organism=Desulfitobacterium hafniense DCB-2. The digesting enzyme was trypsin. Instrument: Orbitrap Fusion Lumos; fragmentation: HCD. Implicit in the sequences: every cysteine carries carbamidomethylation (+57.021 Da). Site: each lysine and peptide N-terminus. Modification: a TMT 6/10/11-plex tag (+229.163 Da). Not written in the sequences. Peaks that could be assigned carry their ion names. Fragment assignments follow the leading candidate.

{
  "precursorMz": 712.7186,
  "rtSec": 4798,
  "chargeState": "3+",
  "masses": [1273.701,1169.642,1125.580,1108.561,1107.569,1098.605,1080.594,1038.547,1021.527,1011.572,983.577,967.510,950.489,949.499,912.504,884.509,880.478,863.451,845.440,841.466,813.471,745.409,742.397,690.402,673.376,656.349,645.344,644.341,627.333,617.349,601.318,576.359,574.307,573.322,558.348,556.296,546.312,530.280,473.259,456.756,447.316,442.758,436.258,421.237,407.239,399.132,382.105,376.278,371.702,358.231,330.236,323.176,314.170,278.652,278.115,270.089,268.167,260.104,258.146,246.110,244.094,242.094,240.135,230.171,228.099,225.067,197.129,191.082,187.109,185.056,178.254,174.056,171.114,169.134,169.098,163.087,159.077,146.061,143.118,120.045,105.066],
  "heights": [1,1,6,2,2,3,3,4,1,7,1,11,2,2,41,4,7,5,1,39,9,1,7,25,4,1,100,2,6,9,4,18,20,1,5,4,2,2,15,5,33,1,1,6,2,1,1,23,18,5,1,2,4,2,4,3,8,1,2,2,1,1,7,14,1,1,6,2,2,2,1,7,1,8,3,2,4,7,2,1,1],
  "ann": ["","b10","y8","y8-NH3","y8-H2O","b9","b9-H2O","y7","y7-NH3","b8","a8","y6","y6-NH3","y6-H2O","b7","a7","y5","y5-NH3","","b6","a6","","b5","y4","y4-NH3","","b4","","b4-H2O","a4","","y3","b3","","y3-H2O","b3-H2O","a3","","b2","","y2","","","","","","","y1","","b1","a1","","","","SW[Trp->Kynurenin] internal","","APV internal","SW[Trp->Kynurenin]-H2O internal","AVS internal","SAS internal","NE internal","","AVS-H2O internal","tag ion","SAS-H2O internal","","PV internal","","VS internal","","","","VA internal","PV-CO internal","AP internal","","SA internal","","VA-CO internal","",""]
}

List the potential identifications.
QDTAPVAVSASW[Trp->Kynurenin]NEAK
How sure: very likely
Next best: -

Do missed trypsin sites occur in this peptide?
None present.

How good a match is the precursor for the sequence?
+3.5 ppm, based on a calculated m/z of 712.7161.

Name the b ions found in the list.
b1, b2, b3, b4, b5, b6, b7, b8, b9 and b10.